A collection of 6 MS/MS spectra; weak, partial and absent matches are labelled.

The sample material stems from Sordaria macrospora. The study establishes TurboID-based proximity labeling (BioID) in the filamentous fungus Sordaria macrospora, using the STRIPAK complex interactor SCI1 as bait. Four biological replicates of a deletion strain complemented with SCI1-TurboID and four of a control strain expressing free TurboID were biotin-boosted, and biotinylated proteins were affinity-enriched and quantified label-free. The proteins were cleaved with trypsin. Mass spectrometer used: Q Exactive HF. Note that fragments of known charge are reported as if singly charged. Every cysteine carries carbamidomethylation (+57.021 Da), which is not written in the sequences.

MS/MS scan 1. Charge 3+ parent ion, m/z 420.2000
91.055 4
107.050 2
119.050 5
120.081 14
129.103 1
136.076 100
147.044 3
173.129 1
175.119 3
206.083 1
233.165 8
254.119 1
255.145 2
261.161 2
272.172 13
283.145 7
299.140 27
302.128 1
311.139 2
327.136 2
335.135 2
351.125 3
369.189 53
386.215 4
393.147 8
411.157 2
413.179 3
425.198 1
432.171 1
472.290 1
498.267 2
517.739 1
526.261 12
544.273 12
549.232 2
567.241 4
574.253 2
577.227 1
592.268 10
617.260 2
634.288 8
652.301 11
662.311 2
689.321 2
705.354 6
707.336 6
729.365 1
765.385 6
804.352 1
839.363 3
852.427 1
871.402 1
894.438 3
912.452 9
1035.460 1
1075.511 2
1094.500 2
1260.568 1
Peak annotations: no assignments
Shortlist: unidentified

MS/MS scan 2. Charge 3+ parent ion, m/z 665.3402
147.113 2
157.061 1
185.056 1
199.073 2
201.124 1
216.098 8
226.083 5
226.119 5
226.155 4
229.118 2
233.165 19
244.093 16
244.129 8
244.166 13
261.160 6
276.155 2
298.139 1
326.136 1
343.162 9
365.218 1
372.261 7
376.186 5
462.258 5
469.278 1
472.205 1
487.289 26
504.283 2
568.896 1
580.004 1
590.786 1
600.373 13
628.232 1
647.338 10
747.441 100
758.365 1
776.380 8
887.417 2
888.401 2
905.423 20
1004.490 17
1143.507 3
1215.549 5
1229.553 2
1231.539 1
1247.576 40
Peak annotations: no assignments
Shortlist: no peptide assigned

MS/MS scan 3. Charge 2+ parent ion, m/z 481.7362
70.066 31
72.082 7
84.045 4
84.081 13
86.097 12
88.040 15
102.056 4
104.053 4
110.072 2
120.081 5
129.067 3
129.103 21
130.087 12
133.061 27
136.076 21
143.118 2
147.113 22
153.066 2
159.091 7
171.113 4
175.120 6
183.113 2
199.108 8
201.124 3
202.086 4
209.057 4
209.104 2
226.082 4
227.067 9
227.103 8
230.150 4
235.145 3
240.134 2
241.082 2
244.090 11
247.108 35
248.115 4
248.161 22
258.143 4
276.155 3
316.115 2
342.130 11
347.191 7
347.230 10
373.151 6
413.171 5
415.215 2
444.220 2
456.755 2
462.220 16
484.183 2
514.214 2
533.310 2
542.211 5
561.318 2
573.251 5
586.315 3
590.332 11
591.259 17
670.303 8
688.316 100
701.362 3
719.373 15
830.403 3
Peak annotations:
  147.113 y1
  248.161 y2
  129.103 y1-H2O
  88.040 a1
  719.373 y6
  84.081 immonium K-NH3
  130.087 y1-NH3
  590.332 y5
  244.090 b2
  347.230 y3
  227.067 b2-NH3
  72.082 immonium V
  159.091 immonium W
  373.151 int EGW
  84.045 immonium E-H2O
  226.082 b2-H2O
  230.150 y2-H2O
  102.056 immonium E
  701.362 y6-H2O
  830.403 y7-NH3
  415.215 y7-H2O^2+
  533.310 y4
Shortlist:
1) DQEGWVTK: confident, 98%
Molecular formula: C42H63N11O15
Theoretical neutral mass: 961.4505 Da
Protein: Alpha-1,4 glucan phosphorylase (SMACR_09126, A0A8S8ZGG3)
Residues: 845-852

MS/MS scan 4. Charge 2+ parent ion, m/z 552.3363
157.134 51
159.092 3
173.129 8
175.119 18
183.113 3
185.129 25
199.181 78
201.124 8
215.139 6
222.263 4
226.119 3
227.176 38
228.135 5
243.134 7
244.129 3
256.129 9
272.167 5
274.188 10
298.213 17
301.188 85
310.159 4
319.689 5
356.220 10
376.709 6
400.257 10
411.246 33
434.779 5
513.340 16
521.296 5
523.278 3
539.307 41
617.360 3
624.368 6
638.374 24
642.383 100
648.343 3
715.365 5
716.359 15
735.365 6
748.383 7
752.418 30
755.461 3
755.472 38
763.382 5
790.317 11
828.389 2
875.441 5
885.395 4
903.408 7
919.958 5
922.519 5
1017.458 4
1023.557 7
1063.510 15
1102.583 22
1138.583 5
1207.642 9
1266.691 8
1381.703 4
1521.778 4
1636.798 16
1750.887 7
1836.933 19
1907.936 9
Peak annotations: no assignments
Shortlist: no peptide assigned

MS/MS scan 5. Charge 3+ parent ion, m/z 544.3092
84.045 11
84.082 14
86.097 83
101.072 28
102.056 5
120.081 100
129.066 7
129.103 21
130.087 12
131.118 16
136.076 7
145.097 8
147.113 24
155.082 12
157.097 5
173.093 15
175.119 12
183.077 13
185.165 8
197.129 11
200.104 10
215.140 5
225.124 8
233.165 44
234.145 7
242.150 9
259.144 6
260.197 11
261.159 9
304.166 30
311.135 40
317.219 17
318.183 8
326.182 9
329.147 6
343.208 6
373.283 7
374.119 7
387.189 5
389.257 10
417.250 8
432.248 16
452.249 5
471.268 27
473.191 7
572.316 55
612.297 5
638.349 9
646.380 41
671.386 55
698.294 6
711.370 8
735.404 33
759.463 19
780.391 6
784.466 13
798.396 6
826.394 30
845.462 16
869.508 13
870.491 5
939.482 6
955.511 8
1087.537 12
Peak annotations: no assignments
Shortlist: not identified

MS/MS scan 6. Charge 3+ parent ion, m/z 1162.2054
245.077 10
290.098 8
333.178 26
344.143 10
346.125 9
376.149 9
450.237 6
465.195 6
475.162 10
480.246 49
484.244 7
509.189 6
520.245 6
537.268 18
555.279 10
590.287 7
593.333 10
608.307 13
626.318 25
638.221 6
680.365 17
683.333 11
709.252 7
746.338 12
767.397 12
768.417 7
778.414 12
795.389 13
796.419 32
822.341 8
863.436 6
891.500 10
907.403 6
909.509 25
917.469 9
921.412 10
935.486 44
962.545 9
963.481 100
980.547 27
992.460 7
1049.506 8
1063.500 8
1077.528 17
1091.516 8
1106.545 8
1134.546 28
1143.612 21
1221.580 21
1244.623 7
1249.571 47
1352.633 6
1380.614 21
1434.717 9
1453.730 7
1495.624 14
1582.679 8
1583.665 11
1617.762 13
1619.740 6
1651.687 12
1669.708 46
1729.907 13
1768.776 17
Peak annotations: no assignments
Shortlist: unknown